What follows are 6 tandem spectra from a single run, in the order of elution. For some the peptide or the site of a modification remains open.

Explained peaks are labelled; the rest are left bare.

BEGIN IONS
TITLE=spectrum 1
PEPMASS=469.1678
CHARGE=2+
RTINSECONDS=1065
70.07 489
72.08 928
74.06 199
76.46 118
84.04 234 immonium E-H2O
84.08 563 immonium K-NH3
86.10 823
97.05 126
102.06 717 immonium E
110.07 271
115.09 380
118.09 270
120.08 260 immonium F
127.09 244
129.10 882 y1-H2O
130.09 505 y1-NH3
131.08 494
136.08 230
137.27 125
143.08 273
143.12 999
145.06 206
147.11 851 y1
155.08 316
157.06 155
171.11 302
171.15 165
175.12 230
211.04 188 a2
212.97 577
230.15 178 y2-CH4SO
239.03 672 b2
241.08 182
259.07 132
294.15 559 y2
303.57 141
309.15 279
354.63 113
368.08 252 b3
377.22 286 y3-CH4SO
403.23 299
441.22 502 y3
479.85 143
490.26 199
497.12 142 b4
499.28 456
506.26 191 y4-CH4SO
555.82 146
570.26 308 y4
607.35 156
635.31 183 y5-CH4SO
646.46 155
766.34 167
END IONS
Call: SC(triox)EEFM(ox)K
Posterior probability: 0.90

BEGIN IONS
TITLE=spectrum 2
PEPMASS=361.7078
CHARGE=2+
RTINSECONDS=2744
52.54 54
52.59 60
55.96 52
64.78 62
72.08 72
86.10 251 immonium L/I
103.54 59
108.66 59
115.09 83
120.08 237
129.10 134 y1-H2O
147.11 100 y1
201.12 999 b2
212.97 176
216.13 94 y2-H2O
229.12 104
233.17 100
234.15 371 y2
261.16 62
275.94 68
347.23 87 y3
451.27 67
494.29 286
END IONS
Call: SLSSISK as its M+1 isotope
Posterior probability: 0.95

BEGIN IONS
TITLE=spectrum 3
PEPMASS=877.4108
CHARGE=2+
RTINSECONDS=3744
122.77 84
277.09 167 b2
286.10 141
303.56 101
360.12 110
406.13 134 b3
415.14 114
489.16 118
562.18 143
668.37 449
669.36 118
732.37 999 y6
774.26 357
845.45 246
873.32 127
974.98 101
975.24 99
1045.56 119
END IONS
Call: M(ox)EENEKELAAC(pam)QLR as its M+3 isotope
Posterior probability: 0.50

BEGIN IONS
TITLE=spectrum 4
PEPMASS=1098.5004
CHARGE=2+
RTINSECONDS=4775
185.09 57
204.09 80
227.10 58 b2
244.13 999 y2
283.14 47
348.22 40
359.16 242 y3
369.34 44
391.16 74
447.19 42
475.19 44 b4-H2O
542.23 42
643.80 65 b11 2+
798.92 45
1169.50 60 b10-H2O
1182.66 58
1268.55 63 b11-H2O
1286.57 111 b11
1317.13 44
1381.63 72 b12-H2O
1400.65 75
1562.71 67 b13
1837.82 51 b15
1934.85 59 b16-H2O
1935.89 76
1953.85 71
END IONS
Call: EPEHPASFYEVLYFQDPQ
Posterior probability: 0.90

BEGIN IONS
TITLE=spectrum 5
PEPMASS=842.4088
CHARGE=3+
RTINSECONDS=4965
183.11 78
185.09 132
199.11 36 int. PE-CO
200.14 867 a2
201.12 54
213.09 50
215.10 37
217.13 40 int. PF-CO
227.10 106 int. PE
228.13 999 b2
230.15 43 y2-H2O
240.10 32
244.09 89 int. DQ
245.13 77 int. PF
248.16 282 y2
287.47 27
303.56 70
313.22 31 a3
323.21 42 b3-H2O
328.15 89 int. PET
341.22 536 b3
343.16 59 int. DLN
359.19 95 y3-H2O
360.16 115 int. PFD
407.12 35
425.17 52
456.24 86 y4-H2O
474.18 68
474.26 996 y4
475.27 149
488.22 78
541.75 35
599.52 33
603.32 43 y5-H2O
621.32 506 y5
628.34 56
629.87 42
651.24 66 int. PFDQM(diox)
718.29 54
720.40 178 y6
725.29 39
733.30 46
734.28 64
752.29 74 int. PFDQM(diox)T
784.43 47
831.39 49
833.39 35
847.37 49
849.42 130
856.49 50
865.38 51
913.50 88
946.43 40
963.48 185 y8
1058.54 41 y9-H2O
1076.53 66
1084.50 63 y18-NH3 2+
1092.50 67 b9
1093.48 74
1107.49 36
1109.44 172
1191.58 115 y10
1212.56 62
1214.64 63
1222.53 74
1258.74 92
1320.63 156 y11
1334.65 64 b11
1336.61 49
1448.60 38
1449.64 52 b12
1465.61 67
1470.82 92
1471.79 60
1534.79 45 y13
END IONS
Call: NIIPFDQM(diox)TIEDLNEVFPETK
Posterior probability: 0.85

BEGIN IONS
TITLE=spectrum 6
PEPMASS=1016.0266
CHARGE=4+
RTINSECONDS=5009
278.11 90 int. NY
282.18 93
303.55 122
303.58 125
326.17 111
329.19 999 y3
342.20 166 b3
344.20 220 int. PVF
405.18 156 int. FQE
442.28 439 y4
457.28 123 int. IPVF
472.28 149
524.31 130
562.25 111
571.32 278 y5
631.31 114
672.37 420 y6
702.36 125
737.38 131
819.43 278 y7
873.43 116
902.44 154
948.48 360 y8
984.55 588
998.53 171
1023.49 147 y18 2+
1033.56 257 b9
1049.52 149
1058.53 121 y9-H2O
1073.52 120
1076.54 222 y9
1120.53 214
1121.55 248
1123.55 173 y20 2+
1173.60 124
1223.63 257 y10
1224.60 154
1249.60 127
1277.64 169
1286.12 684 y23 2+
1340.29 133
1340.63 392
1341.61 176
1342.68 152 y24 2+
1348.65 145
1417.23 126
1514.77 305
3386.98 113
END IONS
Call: LEVLNYTSIPVFLPEVTVGAHQSDQVFQEFTELPGR as its M+1 isotope
Posterior probability: 0.90

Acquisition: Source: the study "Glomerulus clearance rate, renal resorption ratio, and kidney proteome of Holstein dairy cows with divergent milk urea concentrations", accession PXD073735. The sample comes from Bos taurus. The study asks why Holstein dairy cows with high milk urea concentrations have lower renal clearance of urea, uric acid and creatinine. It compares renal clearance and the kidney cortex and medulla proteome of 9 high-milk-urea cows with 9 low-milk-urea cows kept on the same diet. Enzyme: trypsin. Note that the instrument was Q Exactive HF.